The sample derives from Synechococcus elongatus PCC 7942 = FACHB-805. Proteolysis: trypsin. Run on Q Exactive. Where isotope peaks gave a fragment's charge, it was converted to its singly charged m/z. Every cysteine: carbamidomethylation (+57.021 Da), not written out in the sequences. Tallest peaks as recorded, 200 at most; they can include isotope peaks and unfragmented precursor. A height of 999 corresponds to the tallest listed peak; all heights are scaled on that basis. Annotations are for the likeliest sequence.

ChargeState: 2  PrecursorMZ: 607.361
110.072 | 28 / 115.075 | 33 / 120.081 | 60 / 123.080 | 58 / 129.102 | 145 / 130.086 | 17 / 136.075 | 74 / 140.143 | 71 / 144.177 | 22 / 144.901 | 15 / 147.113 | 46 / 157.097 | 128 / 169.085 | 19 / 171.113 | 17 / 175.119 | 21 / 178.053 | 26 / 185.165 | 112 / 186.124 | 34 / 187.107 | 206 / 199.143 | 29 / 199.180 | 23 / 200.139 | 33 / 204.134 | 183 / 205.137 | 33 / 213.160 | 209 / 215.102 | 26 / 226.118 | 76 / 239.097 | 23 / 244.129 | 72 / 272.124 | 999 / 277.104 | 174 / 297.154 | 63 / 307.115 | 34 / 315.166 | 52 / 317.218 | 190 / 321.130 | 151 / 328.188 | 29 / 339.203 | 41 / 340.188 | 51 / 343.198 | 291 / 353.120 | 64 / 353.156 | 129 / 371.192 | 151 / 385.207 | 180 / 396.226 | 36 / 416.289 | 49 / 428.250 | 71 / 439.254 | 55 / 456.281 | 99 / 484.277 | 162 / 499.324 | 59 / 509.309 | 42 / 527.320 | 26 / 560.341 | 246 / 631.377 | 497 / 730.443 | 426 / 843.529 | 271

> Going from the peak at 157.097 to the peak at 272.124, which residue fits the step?
Difference 115.027, in line with aspartate (D) (residue mass 115.027).

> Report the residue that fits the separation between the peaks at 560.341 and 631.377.
For a gap of 71.036, the match is alanine (A), with residue mass 71.037.

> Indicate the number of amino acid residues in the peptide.
Residue count: 13.

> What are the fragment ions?
129.102: a2
130.086: y1-NH3
147.113: y1
157.097: b2
171.113: internal VA
185.165: internal VL-CO
186.124: y2-H2O
187.107: y2-NH3
204.134: y2
205.137: y2 13C
213.160: internal VL
215.102: internal DV
244.129: a3
272.124: b3
315.166: internal VAGS
317.218: y3
328.188: internal DVL
343.198: a4
371.192: b4
385.207: internal GDVL
416.289: y4
456.281: a5
484.277: b5
560.341: y6
631.377: y7
730.443: y8
843.529: y9

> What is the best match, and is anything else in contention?
VGDVLVAGSVLGK 0.99

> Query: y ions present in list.
y1, y2, y3, y4, y6, y7, y8 and y9.

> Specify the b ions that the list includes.
b2, b3, b4 and b5.